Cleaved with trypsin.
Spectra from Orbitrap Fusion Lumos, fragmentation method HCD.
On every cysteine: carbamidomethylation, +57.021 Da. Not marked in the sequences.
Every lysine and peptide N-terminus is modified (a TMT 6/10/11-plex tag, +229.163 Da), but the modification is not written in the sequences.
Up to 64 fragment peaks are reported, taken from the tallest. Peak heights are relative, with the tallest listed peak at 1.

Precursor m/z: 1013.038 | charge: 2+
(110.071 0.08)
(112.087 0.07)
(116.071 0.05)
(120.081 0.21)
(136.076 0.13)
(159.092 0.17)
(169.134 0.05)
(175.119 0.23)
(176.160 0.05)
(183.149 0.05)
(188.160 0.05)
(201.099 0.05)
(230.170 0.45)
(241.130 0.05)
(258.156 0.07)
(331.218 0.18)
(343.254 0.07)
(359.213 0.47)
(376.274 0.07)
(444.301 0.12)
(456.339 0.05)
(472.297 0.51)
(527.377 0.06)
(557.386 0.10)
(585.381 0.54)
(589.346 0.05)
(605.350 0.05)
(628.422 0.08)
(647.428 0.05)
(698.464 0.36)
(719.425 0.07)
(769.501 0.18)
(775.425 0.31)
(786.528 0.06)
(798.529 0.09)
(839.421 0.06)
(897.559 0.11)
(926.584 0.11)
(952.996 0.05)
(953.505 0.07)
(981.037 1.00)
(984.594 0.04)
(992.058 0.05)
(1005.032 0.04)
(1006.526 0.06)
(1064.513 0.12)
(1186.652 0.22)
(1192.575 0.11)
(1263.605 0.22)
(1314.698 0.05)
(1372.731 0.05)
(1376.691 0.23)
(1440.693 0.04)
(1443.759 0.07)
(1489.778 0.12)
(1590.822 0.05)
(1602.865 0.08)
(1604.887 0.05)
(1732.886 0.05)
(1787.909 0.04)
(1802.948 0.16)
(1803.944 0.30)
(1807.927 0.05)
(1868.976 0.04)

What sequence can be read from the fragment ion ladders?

Precursor m/z 1013.038 at 2+ works out to 2024.061 Da neutral mass.

The y-ion series, read from the C-terminus, with a start of 19.018 (water plus a proton):
y1 175.119: +156.101 = R
y 839.421: +664.302 = an unresolved gap
y 1440.693: +601.272 = an unresolved gap
What is left from the last y ion to MH+: 584.38 = an unresolved gap

For the b series, read from the N-terminus and start from a proton (1.007):
b1 359.213: +358.206 = E with the terminal +229.16
b2 472.297: +113.084 = L/I
b3 585.381: +113.084 = L/I
b4 698.464: +113.083 = L/I
b5 769.501: +71.037 = A
b6 897.559: +128.058 = Q
b7 984.594: +87.035 = S
b9 1186.652: +202.058 = maybe A + M, or D + S; order not shown
b10 1372.731: +186.079 = W
b11 1443.759: +71.028 = A
b12 1590.822: +147.063 = F
Gap between the last b ion and the whole peptide (MH+, less water): 416.24 = an unresolved gap

Across the two ladders, b 1590.822 to the complement of y 175.119: 260.14 = maybe F + L/I, or L/I + M(+15.99), or P + Y; order not shown

From these steps alone: ELLLAQS(202.058 Da)WAF(260.14 Da)R. Read L as L or I.

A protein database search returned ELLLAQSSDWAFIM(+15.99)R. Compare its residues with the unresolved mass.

Gap 202.058 -> SD (202.059)
Gap 260.14 -> IM(+15.99) (260.119)
Peptide mass: 2024.060 Da (calculated).

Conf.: 99%
Peak labels: 112.09 is imm(R-NH3), 120.08 is imm(F), 159.09 is imm(W), 175.12 is y1, 230.17 is tag ion, 258.16 is y2-CH4SO, 331.22 is a1, 359.21 is b1, 444.30 is a2, 472.30 is b2, 557.39 is a3, 585.38 is b3, 589.35 is y5-CH4SO, 698.46 is b4, 769.50 is b5, 775.43 is y6-CH4SO, 839.42 is y6, 897.56 is b6, 981.04 is precursor-CH4SO++, 984.59 is b7, 1064.51 is y9-CH4SO, 1186.65 is b9, 1192.58 is y10-CH4SO, 1263.61 is y11-CH4SO, 1372.73 is b10, 1376.69 is y12-CH4SO, 1440.69 is y12, 1443.76 is b11, 1489.78 is y13-CH4SO, 1590.82 is b12, 1602.87 is y14-CH4SO